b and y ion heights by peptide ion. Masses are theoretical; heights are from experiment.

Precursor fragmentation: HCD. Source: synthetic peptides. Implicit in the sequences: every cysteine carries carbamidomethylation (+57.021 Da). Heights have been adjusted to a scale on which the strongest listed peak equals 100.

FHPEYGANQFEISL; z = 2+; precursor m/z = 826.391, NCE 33
110.071/8 immonium H
132.102/14 y1
219.134/81 y2
285.135/73 b2
332.218/10 y3
401.680/6 b7 2+
458.701/40 b8 2+
511.230/15 b4
522.730/62 b9 2+
596.265/18 b10 2+
660.786/13 b11 2+
674.293/22 b5
731.315/21 b6
802.352/45 b7
916.395/40 b8
1044.453/100 b9
1191.522/24 b10
1320.564/71 b11
1433.648/7 b12

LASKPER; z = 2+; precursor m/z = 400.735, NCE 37
175.119/77 y1
185.128/14 b2
265.158/4 y4 2+
304.162/1 y2
308.674/7 y5 2+
344.193/11 y6 2+
401.214/100 y3
529.309/15 y4
616.341/61 y5
687.378/38 y6

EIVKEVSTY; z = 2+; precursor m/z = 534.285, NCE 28
182.081/100 y1
243.134/16 b2
283.129/54 y2
342.202/3 b3
370.161/7 y3
470.297/2 b4
598.272/1 y5
599.340/5 b5
698.408/10 b6
726.367/18 y6
785.440/10 b7
825.435/30 y7

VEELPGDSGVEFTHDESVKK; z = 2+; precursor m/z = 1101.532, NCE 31
147.113/5 y1
229.118/67 b2
275.208/14 y2
358.161/100 b3
374.276/3 y3
461.308/8 y4
471.245/11 b4
590.351/11 y5
610.301/3 y10 2+
705.378/10 y6
731.862/6 y13 2+
842.437/11 y7
866.413/78 y16 2+
922.955/14 y17 2+
943.484/9 y8
1090.553/10 y9
1219.595/13 y10
1375.685/10 y12
1462.717/14 y13
1577.744/4 y14
1634.766/6 y15
1731.818/47 y16

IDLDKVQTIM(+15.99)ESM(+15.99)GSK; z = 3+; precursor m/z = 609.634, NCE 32
147.113/15 y1
229.118/100 b2
234.145/6 y2
291.166/17 y3
342.202/5 b3
401.159/10 y7 2+
438.202/9 y4
457.229/3 b4
457.702/7 y8 2+
525.234/33 y5
585.324/9 b5
654.276/37 y6
684.393/12 b6
685.836/27 y12 2+
743.350/32 y13 2+
799.892/60 y14 2+
801.312/95 y7
812.451/11 b7
840.895/2 b15 2+
857.405/79 y15 2+
913.499/31 b8
1015.443/32 y9
1026.583/3 b9
1143.502/34 y10
1242.570/19 y11